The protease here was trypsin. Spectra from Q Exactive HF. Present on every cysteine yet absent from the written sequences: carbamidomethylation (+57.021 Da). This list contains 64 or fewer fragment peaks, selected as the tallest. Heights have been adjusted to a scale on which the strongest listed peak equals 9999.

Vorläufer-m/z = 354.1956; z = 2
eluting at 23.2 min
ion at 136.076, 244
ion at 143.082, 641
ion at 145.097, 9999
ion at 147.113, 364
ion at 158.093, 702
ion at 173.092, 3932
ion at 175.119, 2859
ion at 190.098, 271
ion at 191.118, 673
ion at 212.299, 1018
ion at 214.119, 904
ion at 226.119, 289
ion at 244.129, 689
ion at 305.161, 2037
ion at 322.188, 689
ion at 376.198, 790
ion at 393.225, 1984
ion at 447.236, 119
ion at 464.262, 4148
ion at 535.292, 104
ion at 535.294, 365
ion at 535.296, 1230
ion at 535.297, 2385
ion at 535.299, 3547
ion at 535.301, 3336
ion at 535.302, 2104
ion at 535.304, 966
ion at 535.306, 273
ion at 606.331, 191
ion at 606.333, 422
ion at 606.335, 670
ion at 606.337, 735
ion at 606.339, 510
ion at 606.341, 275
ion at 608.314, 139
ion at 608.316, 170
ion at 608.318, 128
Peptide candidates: {"TAAAAFR": 0.99}
Elemental formula: C31H50N10O9
Mass error: +0.6 ppm
Explained intensity: 68%
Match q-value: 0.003
Neutral mass: 706.377 Da
Explained peaks: 175.119 = y1 | 322.188 = y2 | 393.225 = y3 | 464.262 = y4 | 535.299 = y5 | 606.335 = y6 | 173.092 = b2 | 244.129 = b3 | 158.093 = y1-NH3 | 305.161 = y2-NH3 | 376.198 = y3-NH3 | 447.236 = y4-NH3 | 226.119 = b3-H2O | 145.097 = a2 | 143.082 = internal-AA | 214.119 = internal-AAA